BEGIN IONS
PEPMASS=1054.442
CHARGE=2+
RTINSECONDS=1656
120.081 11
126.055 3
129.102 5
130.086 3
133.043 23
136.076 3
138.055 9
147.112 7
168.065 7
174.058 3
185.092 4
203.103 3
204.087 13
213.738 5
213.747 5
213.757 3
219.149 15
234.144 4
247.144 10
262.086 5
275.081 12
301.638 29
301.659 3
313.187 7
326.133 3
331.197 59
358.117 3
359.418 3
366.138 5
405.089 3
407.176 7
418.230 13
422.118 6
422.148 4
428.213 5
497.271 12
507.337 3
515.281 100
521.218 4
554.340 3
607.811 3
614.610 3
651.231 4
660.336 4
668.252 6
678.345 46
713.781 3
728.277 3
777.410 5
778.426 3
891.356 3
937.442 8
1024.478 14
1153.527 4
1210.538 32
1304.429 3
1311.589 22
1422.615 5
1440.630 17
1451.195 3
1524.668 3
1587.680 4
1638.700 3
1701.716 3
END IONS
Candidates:
#1 VFC[+57.0215]NM[+15.9949]ETGESC[+57.0215]VYPSPSK | confident
Modifications: carbamidomethylation on C3, oxidation on M5 and carbamidomethylation on C11
Monoisotopic mass: 2106.8697 Da
Intensity explained: 78%
Ion assignments:
515.28,y5
331.20,y3
678.35,y6
1210.54,y11
133.04,imm(C(cam))
1311.59,y12
1440.63,y13
219.15,a2
1024.48,y9
418.23,y4
275.08,internal C[+57.0215]N
497.27,y5-H2O
120.08,imm(F)
247.14,b2
937.44,y8
407.18,b3
313.19,y3-H2O
147.11,y1
668.25,b5
422.12,internal C[+57.0215]NM[+15.9949]
262.09,internal NM[+15.9949]
1422.62,y13-H2O
129.10,y1-H2O
777.41,y7
1153.53,y10
1587.68,y14
651.23,b5-NH3
521.22,b4
185.09,internal PS
234.14,y2
422.15,internal FC[+57.0215]N
660.34,y6-H2O
1701.72,y15
130.09,y1-NH3
136.08,imm(Y)

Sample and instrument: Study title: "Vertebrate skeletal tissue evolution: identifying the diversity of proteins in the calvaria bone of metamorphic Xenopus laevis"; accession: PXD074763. In terms of species, the sample is from Xenopus laevis. Sample details: material: calvaria bone (frontoparietal); time: stage NF60 (metamorphic tadpole). Protein cleavage by trypsin. Fragmentation by HCD; spectra measured on Q Exactive HF-X.